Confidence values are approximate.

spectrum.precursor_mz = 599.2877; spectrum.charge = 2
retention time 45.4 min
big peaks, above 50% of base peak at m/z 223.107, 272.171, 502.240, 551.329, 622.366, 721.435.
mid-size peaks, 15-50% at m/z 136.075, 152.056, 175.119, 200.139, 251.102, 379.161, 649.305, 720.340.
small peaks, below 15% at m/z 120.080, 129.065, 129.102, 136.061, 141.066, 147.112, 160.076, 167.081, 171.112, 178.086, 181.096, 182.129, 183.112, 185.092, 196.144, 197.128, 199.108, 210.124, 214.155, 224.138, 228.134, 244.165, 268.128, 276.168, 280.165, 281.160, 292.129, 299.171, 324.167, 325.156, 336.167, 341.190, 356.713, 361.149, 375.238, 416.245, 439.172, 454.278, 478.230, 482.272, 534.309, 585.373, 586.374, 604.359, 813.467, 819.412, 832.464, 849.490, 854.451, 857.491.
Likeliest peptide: SYQVAPLS(ph)PR - 0.99
Modifications: phosphorylation on S8 | Intensity explained: 70% | Backbone bonds with an ion: 7 of 9 | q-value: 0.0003 | Protein: Disks large-associated protein 5 (Dlgap5, Q8K4R9) | Location: 321-330 | Species: Mus musculus | Neutral mass: 1196.561 Da | Order not shown by the fragments: S1-Y2, P6-L7
Peak annotations: 136.075 imm Y, 171.112 int(VA), 175.119 y_1, 200.139 int(QV-CO), 223.107 a_2, 228.134 int(QV), 251.102 b_2, 272.171 y_2, 276.168 y_5-H3PO4++, 292.129 int(YQ), 299.171 int(QVA), 325.156 y_5++, 341.190 y_3-H3PO4, 361.149 b_3-H2O, 379.161 b_3, 439.172 y_3, 454.278 y_4-H3PO4, 478.230 b_4, 551.329 y_5-H3PO4, 622.366 y_6-H3PO4, 649.305 y_5, 720.340 y_6, 721.435 y_7-H3PO4, 819.412 y_7, 849.490 y_8-H3PO4

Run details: Sample source (organism): Mus musculus. Sample conditions: extract: phosphopeptides (titanium dioxide enrichment). The protease here was trypsin. The experiment used Q Exactive as its mass spectrometer.